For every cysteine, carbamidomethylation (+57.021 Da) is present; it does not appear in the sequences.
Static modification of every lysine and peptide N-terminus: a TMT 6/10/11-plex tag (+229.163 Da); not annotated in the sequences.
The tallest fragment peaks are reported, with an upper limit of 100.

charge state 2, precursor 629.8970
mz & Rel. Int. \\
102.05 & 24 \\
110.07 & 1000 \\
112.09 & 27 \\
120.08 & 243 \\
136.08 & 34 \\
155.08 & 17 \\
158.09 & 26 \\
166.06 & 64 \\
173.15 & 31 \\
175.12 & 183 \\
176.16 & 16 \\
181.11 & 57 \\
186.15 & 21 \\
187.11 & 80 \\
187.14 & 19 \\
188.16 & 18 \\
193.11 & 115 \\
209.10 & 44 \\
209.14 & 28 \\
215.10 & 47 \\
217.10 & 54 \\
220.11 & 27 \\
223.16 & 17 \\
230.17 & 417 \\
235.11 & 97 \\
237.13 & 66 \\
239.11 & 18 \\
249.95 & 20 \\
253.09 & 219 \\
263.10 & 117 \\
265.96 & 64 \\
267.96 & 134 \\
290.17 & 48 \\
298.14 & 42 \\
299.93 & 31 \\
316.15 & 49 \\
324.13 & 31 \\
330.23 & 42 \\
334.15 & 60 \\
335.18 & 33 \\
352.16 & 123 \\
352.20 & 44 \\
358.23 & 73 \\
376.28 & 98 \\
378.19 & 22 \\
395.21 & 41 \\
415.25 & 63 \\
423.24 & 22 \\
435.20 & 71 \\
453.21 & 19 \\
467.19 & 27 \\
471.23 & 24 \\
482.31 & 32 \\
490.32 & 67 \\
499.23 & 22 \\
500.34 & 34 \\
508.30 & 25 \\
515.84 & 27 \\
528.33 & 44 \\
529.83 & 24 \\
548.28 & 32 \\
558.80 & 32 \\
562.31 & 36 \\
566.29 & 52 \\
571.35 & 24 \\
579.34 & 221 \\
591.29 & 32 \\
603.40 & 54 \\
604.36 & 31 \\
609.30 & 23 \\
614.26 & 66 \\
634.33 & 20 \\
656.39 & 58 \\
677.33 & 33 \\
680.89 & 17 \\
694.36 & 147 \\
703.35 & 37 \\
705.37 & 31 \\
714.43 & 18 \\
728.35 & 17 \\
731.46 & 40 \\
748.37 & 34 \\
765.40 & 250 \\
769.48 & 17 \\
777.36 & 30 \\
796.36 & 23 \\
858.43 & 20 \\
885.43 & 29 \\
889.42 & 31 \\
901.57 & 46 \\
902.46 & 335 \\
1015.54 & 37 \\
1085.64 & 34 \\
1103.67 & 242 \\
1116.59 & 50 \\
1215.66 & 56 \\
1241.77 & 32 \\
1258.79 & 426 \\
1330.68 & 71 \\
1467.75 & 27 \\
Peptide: QGIQLNK
Assignment confidence: 90%
PTMs: only the fixed ones
Chemical formula: C50[13C]8H101N13[15N]2O15
Matched intensity: 20%
Protein match: Actin nucleation-promoting factor WAS (WAS, P42768)
Residues: 440-446
Order not fixed by the main ion series: none
What each peak is: 230.17 [whole tag]; 330.23 [a1]; 358.23 [b1]; 376.28 [y1]; 415.25 [b2]; 490.32 [y2]; 500.34 [a3]; 528.33 [b3]; 603.40 [y3]; 656.39 [b4]; 714.43 [y4-17]; 731.46 [y4]; 769.48 [b5]; 901.57 [y6]; 1258.79 [precursor]

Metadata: Species sampled: Homo sapiens. Experimental condition: material: esophageal biopsy; multiplexed: Barrett's esophagus, paired adjacent normal and non-Barrett's control biopsies. Cleavage enzyme: trypsin. MS used: Q Exactive HF-X. Multiply charged fragments may be listed at their singly charged m/z, since the data were charge-deconvoluted.